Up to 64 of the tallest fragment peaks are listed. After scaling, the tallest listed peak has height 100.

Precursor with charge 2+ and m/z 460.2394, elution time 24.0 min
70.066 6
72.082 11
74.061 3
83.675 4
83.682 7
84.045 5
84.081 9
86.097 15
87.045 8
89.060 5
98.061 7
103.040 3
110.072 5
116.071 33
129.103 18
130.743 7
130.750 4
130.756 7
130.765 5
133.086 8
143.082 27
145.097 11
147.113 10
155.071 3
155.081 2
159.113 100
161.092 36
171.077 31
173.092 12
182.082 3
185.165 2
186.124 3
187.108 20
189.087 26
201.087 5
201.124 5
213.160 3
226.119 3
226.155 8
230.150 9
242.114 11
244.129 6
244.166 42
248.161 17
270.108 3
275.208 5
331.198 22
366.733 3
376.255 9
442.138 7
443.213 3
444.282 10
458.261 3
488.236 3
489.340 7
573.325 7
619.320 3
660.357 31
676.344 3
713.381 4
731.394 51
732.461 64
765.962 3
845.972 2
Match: STASELSPK (confidence 99%)
Modifications: none
Observed mass: 918.464 Da
Order taken from the database: S1-T2
Assigned peaks: 147.113 y1 +K, 244.166 y2 +P, 331.198 y3 +S, 444.282 y4 +L, 573.325 y5 +E, 660.357 y6 +S, 731.394 y7 +A, 189.087 b2 +ST, 129.103 y1-H2O, 226.155 y2-H2O, 713.381 y7-H2O, 171.077 b2-H2O, 242.114 b3-H2O, 161.092 a2, 70.066 imm P, 74.061 imm T, 84.045 imm E-H2O, 84.081 imm K-NH3, 86.097 imm L/I
Probable co-eluting peptide: SVGSVITKK/2 at m/z 459.78, with 187.108 b2, 244.129 b3, 275.208 y2, 376.255 y3, 489.340 y4, 732.461 y7

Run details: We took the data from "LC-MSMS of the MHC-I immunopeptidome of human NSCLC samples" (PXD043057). organism=Homo sapiens. Sample conditions: material: lung tumor tissue; clinical group: non-small cell lung carcinoma; extract: MHC class I immunoprecipitation (W6/32), eluted peptides. The experiment did not involve protease digestion of the sample. For these measurements the instrument was orbitrap.